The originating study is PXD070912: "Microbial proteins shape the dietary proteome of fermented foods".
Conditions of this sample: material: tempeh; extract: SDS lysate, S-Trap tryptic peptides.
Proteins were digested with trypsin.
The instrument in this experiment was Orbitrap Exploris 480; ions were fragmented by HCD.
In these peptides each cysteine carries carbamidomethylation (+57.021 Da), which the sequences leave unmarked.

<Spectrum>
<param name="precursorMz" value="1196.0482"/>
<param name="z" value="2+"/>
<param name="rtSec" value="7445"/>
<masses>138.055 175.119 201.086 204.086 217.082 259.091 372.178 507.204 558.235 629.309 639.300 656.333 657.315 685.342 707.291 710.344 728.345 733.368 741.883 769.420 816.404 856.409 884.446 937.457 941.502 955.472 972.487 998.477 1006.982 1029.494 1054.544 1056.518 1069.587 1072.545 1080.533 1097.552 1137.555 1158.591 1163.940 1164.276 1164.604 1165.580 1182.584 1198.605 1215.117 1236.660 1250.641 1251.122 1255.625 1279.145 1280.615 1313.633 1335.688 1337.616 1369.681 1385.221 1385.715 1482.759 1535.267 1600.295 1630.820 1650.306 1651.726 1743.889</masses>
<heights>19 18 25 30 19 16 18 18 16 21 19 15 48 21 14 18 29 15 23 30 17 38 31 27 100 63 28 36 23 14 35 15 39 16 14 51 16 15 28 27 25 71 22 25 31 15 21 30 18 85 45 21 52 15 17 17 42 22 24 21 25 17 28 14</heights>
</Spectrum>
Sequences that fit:
1. EIEEGVAQVVQMLEEAENSSEA, 0.99
PTMs: none; Molecular formula: C98H159N25O42S; Calculated mass: 2390.0795 Da; Bonds covered: 11 of 21; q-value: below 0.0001; Precursor neutral mass: 2390.082 Da
Fragment matches:
201.086: y2-18
372.178: b3
507.204: y5
558.235: b5
629.309: a6
639.300: b6-18
657.315: b6
707.291: y7
710.344: b7-18
728.345: b7
856.409: b8
937.457: b9-18
955.472: b9
1054.544: b10
1164.604: b11-18
1165.580: b11-17
1182.584: b11
1313.633: b12